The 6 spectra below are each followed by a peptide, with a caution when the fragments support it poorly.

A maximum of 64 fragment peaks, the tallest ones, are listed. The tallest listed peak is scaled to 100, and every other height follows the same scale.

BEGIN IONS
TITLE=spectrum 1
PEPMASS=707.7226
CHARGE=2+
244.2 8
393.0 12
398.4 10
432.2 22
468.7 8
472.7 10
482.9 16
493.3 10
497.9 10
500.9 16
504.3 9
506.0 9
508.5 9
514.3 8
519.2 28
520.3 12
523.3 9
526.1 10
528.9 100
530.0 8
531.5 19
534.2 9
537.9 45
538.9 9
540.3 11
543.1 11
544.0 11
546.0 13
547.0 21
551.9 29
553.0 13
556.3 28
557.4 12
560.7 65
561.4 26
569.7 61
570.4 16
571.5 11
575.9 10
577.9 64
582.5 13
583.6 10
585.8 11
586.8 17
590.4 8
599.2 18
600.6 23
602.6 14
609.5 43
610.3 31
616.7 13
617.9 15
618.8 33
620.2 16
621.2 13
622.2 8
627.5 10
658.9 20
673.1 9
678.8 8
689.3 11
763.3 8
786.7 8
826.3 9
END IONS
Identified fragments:
- 610.3: b(4)-H2O
- 658.9: parent-H3PO4^2+
- 620.2: y(5)
- 393.0: b(3)-H3PO4
- 689.3: y(6)-H3PO4
- 826.3: y(7)-H3PO4
- 523.3: y(4)
Proposed sequence: S[Phospho]RS[Phospho]HS[Phospho]PM[Oxidation]SNR, fairly confident, 95%
Protein: Transformer-2 protein homolog alpha (Tra2a, Q6PFR5) | Stretches of unproven order: S1-S5, M7-R10

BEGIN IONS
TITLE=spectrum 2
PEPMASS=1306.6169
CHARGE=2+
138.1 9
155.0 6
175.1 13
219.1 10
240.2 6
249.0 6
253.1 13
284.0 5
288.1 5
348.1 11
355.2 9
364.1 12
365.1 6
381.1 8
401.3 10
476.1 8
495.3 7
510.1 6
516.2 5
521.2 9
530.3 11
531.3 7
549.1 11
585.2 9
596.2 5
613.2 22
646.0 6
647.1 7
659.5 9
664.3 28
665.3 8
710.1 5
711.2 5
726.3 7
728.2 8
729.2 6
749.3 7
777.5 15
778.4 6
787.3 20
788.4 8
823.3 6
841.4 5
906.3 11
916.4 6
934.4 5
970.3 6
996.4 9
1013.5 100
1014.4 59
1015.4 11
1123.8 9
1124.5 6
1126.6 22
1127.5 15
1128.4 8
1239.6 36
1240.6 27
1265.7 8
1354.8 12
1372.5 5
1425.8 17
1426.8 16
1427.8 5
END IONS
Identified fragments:
- 1013.5: y(8)
- 1014.4: y(8) 13C
- 1239.6: y(10)
- 1240.6: y(10) 13C
- 1126.6: y(9)
- 613.2: b(5)
- 787.3: y(6)
- 1425.8: y(12)
- 1426.8: y(12) 13C
- 1127.5: y(9) 13C
- 175.1: y(1)
- 1354.8: y(11)
- 530.3: y(4)
- 348.1: b(3)
- 219.1: b(2)
- 401.3: y(3)
- 659.5: y(5)
- 585.2: a(5)
- 996.4: y(8)-NH3
- 788.4: y(6) 13C
- 728.2: b(6)
- 476.1: b(4)
- 823.3: b(7)-H2O
- 970.3: b(8)
- 916.4: y(7)
- 711.2: b(6)-NH3
- 596.2: b(5)-NH3
- 1372.5: b(12)
- 841.4: b(7)
- 288.1: y(2)
Proposed sequence: M[Oxidation]AEQHDLETDADLLPEQEEIIR at M+1, confident, 99%
Protein: Proteasome adapter and scaffold protein ECM29 (Ecpas, Q6PDI5) | Stretches of unproven order: M1-A2, T9-D10

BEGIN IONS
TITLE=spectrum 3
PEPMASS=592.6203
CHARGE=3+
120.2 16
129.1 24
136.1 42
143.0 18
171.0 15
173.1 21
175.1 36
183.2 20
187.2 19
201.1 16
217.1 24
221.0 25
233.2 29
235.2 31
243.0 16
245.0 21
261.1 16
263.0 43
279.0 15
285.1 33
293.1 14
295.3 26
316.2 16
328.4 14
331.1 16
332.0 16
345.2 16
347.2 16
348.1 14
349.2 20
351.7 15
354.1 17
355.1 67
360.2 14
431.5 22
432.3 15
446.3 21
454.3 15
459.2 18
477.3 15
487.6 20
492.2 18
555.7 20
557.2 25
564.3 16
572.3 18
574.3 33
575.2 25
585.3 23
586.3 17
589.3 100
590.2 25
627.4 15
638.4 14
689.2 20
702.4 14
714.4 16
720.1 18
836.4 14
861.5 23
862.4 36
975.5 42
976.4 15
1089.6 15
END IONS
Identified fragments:
- 263.0: b(2)
- 136.1: imm. Y
- 175.1: y(1)
- 235.2: a(2)
- 585.3: y(5)
- 861.5: y(7)
- 431.5: y(7)^2+
- 245.0: b(2)-H2O or y(2)-NH3
- 349.2: y(3)
- 714.4: y(6)
- 331.1: y(3)-H2O
- 1089.6: y(9)
Proposed sequence: FDFIYDLFEHVSSR at M+1, fairly confident, 90%
Stretches of unproven order: F1-D2, F3-Y5, D6-L7, H10-V11

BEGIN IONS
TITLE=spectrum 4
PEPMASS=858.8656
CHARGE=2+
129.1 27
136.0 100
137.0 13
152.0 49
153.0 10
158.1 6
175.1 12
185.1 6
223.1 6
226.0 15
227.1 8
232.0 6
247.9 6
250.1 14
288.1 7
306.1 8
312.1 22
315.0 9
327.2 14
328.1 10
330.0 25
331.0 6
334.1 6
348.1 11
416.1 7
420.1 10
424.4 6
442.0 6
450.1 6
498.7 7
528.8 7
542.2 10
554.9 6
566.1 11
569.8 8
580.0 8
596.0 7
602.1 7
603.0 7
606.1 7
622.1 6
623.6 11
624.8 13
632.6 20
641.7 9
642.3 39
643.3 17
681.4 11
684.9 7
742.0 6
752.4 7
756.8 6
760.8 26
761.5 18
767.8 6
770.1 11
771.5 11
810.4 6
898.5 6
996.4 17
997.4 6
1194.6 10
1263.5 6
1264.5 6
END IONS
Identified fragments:
- 642.3: y(5)
- 643.3: y(5) 13C
- 996.4: y(8)
- 327.2: b(3)-H3PO4
- 175.1: y(1)
- 681.4: y(11)-H3PO4^2+
- 771.5: y(6)
- 1194.6: y(10)-H3PO4
- 602.1: b(10)-H3PO4^2+
- 288.1: y(2)
- 416.1: y(3)
- 498.7: y(8)^2+
- 158.1: y(1)-NH3
- 450.1: y(7)^2+
- 997.4: y(8) 13C
Proposed sequence: [Acetyl]-SKS[Phospho]ES[Phospho]PKEPEQLR, leaning, 80%; S[Phospho]K[Acetyl]SES[Phospho]PKEPEQLR, doubtful, 10%; SK[Acetyl]S[Phospho]ES[Phospho]PKEPEQLR, doubtful, 5%
Positional isomers that this scan does not fully resolve.
Protein: Heterogeneous nuclear ribonucleoprotein A1 (Hnrnpa1, P49312)

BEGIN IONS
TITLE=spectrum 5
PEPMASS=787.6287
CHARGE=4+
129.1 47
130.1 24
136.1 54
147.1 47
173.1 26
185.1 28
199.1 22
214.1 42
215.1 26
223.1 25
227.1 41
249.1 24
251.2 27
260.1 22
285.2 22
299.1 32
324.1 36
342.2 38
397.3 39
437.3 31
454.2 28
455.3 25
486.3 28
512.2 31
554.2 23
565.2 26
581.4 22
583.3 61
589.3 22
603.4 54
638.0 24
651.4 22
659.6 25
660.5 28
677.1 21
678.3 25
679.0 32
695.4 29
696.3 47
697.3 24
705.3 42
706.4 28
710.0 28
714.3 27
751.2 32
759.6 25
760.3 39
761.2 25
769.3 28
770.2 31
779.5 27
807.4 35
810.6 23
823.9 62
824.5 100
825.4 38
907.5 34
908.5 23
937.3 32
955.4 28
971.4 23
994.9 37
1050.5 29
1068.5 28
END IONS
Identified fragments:
- 824.5: y(7)
- 823.9: b(13)^2+
- 583.3: y(5)
- 136.1: imm. Y
- 603.4: b(9)^2+
- 129.1: y(1)-H2O
- 147.1: y(1)
- 696.3: y(6)
- 705.3: b(5)
- 760.3: y(20)^3+ or b(12)^2+
- 397.3: y(3)
- 825.4: y(7) 13C
- 937.3: b(15)^2+ or b(7)-H2O
- 299.1: a(2)
- 751.2: y(13)^2+
- 512.2: y(4)
- 1050.5: b(8)-H2O
- 695.4: b(11)^2+
- 486.3: y(8)^2+
- 1068.5: b(8)
- 955.4: b(7)
- 697.3: y(6) 13C
- 638.0: y(11)^2+
- 971.4: y(8) or y(17)^2+
- 260.1: y(2)
- 199.1: y(3)^2+
Proposed sequence: YYQHLYSIHLAEQPEDSTM[Oxidation]QLADHIK at M+1, confident, 99%
Protein: Dynactin subunit 1 (Dctn1, O08788) | Stretches of unproven order: Y1-L5, Y6-S7, L10-A11, E12-Q13, P14-E15, D16-T18

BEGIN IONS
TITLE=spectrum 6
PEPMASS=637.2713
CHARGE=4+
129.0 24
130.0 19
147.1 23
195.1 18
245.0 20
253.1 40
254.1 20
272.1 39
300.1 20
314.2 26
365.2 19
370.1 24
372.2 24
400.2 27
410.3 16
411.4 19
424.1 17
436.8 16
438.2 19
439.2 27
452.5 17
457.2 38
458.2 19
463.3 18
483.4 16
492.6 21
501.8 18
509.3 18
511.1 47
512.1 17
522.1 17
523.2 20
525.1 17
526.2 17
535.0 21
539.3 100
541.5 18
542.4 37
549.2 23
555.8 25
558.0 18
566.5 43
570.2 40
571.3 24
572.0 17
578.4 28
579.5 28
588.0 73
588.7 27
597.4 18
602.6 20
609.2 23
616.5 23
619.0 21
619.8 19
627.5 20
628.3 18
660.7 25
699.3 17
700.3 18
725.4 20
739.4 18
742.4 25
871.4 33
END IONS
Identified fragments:
- 539.3: y(4)
- 566.5: y(10)-H3PO4^2+
- 570.2: b(5)
- 253.1: b(2)
- 457.2: b(4)
- 871.4: b(8)
- 400.2: b(3)
- 742.4: y(7)-H3PO4
- 372.2: y(3) or a(3)
- 147.1: y(1)
- 725.4: y(6)
- 699.3: b(6)
Proposed sequence: DHFGLEGDEESTM[Oxidation]LEDSVS[Phospho]PKK, fairly confident, 90%; DHFGLEGDEESTM[Oxidation]LEDS[Phospho]VSPKK, doubtful, 5%
Positional isomers that this scan does not fully resolve.
Protein: Talin-1 (Tln1, P26039) | Stretches of unproven order: D1-H2, G7-D8, E9-D16, S17-V18, S19-K21

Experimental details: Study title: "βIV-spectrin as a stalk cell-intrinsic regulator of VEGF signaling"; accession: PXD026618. The sample under study is from Mus musculus. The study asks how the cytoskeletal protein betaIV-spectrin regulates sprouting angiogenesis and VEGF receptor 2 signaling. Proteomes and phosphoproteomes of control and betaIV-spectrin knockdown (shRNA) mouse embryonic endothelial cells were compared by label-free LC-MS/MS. Instrument = Orbitrap Fusion Lumos. Fragment masses are of low resolution, good to about 0.5 m/z.